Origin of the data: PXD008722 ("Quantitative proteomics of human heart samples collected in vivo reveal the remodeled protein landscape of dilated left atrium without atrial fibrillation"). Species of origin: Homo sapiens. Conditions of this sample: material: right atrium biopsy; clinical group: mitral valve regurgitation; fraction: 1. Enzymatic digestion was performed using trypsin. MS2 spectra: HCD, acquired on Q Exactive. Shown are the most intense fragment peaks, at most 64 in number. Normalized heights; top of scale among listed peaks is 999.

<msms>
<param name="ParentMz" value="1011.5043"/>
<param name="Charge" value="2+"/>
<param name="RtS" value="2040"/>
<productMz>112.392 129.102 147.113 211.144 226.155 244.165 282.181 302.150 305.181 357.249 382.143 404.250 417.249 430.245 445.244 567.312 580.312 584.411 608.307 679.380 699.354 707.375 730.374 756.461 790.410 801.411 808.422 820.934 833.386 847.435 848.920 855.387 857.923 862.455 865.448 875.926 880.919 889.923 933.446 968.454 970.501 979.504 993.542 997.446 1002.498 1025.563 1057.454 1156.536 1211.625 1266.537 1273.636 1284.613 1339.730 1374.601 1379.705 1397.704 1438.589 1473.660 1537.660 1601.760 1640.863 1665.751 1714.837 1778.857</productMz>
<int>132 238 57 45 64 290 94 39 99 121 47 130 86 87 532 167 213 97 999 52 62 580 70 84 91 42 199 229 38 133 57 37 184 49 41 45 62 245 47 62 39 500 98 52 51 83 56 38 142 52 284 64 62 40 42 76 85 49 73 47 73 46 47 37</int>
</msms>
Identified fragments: {"y1 +K": 147.113, "y2 +P": 244.165, "y3 +L": 357.249, "y5 +VK": 584.411, "y7 +GD": 756.461, "y10 +GPD": 1025.563, "y12 +GE": 1211.625, "y13 +K": 1339.730, "y16 +PGF": 1640.863, "y16²⁺": 820.934, "b3 +FSM[Oxidation]": 382.143, "b9": 997.446, "b12 +GPD": 1266.537, "b14 +GD": 1438.589, "b15 +V": 1537.660, "b16 +K": 1665.751, "b16²⁺": 833.386, "b17²⁺ +L": 889.923, "y1-H2O": 129.102, "y2-H2O": 226.155, "b9-CH4SO": 933.446, "b14-CH4SO": 1374.601, "b15-CH4SO": 1473.660, "b16-CH4SO": 1601.760, "b17-CH4SO": 1714.837, "b17-H2O²⁺": 880.919, "p-CH4SO²⁺": 979.504, "p-H2O²⁺": 1002.498, "PGF internal": 302.150, "PGFK internal": 430.245}
Ranked matches:
* FSM[Oxidation]PGFKGEGPDGDVKLPK	99%
Precursor mass error: +0.6 ppm
Share of listed intensity explained: 39%
Cleavages seen: 10 of 18
Protein match: Neuroblast differentiation-associated protein AHNAK (AHNAK, Q09666)
Location: 2646-2664
Protein's organism: Homo sapiens
Neutral mass: 2020.994 Da
Order taken from the database: F1-M3, P4-F6, G8-E9, G10-D12, G13-D14